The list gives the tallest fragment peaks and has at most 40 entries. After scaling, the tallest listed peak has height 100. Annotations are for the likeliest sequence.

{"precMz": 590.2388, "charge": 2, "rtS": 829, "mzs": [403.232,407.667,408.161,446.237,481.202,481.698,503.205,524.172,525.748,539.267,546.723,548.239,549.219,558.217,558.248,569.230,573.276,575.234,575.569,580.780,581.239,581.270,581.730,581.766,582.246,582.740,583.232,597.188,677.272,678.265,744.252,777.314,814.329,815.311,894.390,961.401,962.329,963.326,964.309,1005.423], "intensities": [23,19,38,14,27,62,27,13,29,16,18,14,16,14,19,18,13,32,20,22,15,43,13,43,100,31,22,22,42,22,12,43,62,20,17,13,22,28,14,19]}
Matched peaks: 677.272: y6, 814.329: y7, 407.667: y7^2, 961.401: y8, 481.202: y8^2, 546.723: y9^2, 503.205: b4, 962.329: b8, 581.239: prec-18^2, 581.730: prec-17^2
Ranking:
  SMFHDDNDAK: almost certain, 99%
Mods: none; Calculated monoisotopic mass: 1178.4662 Da; Precursor error: -2.7 ppm; Observed mass: 1178.463 Da; Stretches of unproven order: D5-D8, A9-K10
Likely interfering peptide: ERFDNDVER (2+, m/z 590.27): 403.232: y3, 777.314: b6, 894.390: y7, 1005.423: b8

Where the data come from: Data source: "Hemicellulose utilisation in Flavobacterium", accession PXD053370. The sample material stems from Flavobacterium sp. F52. Sample conditions: material: whole cells; medium: minimal A medium with glucose. Cleavage enzyme: trypsin. Recorded on Orbitrap Fusion.